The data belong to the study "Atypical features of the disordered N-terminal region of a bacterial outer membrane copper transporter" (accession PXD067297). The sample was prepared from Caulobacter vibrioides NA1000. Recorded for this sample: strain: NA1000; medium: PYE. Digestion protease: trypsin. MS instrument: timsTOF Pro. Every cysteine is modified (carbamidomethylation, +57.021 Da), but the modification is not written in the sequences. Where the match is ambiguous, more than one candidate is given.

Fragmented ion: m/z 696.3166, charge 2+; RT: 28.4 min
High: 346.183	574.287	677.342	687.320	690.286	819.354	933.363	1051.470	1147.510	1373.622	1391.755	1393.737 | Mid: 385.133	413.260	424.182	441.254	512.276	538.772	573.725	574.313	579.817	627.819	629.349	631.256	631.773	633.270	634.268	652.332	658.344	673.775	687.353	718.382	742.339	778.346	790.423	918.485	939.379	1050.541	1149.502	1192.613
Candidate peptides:
  IMTLDQGPDMDR 99%
Modifications: none
Error: -2.5 ppm
Bonds covered: 6 of 11
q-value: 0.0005
Protein: 33 kDa chaperonin (hslO, B8GYL6)
Position in protein: 129-140
Species: Caulobacter vibrioides
Neutral mass: 1390.619 Da
Peak labels:
633.270 → y(5)+
690.286 → y(6)+
933.363 → y(8)+
1147.510 → y(10)+
346.183 → b(3)+
574.287 → b(5)+
631.256 → y(11)-NH3++
441.254 → b(4)-H2O+
742.339 → b(7)-NH3+
687.320 → parent-H2O++